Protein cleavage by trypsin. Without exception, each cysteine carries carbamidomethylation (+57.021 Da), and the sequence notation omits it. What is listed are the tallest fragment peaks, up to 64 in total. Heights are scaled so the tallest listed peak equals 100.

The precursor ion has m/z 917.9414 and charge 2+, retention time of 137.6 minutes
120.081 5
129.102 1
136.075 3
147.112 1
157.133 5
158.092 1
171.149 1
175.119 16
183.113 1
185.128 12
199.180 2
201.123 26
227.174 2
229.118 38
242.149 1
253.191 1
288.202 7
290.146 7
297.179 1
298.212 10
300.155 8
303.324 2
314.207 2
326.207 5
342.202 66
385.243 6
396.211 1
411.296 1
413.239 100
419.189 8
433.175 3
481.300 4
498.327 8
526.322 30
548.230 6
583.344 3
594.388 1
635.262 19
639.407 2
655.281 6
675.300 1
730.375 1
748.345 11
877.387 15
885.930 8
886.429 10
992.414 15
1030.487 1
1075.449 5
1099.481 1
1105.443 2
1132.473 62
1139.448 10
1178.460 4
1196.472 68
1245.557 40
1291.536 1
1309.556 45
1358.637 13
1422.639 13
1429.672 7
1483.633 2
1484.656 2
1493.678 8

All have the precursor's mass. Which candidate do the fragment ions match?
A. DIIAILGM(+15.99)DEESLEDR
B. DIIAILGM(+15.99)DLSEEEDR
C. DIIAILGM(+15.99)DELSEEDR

Candidate C: DIIAILGM(+15.99)DELSEEDR. b and y ions matched to peaks: 17 for A, 17 for B and 19 for C.

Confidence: 99%
Annotation: 175.119 y1+ | 290.146 y2+ | 419.189 y3+ | 548.230 y4+ | 635.262 y5+ | 748.345 y6+ | 877.387 y7+ | 992.414 y8+ | 1139.448 y9+ | 1196.472 y10+ | 1309.556 y11+ | 655.281 y11++ | 1422.639 y12+ | 1493.678 y13+ | 229.118 b2+ | 342.202 b3+ | 413.239 b4+ | 526.322 b5+ | 639.407 b6+ | 158.092 y1-NH3+ | 1075.449 y9-CH4SO+ | 1132.473 y10-CH4SO+ | 1178.460 y10-H2O+ | 1245.557 y11-CH4SO+ | 1291.536 y11-H2O+ | 1358.637 y12-CH4SO+ | 1429.672 y13-CH4SO+ | 201.123 a2+ | 314.207 a3+ | 385.243 a4+ | 498.327 a5+ | 157.133 int(IA-CO) | 185.128 int(IA) | 199.180 int(II-CO) | 227.174 int(II) | 298.212 int(IIA) | 411.296 int(IIAI) | 433.175 int(LGM(+15.99)D)